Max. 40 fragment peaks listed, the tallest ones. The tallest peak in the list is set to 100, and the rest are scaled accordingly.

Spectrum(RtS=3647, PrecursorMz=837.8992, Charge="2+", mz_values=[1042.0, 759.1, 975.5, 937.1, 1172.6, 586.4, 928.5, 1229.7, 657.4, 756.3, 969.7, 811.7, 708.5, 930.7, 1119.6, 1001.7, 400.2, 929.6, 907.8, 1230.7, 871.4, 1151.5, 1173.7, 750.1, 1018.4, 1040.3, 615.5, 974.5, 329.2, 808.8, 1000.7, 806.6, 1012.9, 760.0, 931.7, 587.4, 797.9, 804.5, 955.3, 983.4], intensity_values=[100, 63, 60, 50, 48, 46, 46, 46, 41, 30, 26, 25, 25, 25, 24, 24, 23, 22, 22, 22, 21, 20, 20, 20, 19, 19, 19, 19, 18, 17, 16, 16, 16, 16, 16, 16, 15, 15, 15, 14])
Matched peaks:
329.2,y3 +GPR
400.2,y4 +A
586.4,y5 +W
657.4,y6 +A
756.3,y7 +V
871.4,y8 +D
928.5,y9 +G
1172.6,y11 +PF
1229.7,y12 +G
615.5,y12^2
708.5,y14^2 +GE
759.1,y15^2 +T
1018.4,b11
587.4,y5 isotope
929.6,y9 isotope
1173.7,y11 isotope
1230.7,y12 isotope
Possible sequences: {"SATGEGPFGDVAWAGPR": 0.99}
PTMs: none | Chemical formula: C74H107N21O24 | Calculated monoisotopic mass: 1673.7798 Da | Matched intensity: 47% | Backbone bonds with an ion: 11 of 16 | Neutral mass: 1673.784 Da

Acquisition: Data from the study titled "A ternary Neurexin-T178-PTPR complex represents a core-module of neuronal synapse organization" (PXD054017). The study's record names Mus musculus and Rattus norvegicus. The sample: material: brain membrane fraction; treatment: affinity purification with anti-TAFA1; method: Orbitrap Elite, CID top10. Proteolytic enzyme: trypsin. Fragmentation: CID. Low-resolution MS/MS; allow 0.5 m/z on fragment masses.